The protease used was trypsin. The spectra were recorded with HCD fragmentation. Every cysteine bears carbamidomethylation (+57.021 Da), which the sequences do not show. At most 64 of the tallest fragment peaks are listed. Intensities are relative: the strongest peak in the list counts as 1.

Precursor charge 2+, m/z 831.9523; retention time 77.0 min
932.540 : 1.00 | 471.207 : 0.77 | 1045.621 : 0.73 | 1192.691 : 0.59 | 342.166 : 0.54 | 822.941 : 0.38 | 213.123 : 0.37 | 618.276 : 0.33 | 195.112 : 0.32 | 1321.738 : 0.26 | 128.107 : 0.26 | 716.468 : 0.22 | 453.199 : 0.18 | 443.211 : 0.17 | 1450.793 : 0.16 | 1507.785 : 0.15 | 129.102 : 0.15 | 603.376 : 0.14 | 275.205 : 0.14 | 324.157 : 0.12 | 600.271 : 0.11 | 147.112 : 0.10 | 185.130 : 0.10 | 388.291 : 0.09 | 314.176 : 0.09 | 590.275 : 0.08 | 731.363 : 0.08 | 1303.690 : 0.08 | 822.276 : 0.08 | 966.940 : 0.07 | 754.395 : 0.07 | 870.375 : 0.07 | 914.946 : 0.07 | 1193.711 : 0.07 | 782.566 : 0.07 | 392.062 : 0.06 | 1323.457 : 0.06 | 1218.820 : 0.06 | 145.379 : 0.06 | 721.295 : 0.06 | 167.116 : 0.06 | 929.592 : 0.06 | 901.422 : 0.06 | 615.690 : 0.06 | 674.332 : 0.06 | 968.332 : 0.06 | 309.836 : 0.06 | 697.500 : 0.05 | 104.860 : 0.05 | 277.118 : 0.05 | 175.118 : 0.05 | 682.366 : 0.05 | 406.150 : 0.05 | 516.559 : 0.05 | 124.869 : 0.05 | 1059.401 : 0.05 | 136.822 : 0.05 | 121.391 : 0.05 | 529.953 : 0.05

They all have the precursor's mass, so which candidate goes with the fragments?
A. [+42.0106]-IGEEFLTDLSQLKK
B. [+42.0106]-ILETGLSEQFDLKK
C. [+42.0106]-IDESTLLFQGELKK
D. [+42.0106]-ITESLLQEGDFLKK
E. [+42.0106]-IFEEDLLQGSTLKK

The answer is A.

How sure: very high, 99%
Explained peaks: a1 (128.107), y1-H2O (129.102), y1 (147.112), a2 (185.130), b2-H2O (195.112), b2 (213.123), y2 (275.205), internal EF (277.118), a3 (314.176), b3-H2O (324.157), b3 (342.166), y3 (388.291), a4 (443.211), b4-H2O (453.199), b4 (471.207), b5-H2O (600.271), y5 (603.376), b5 (618.276), y6 (716.468), b6 (731.363), y13++ (754.395), p-H2O++ (822.941), y8 (932.540), y9 (1045.621), y10 (1192.691), y11 (1321.738), y12 (1450.793), y13 (1507.785)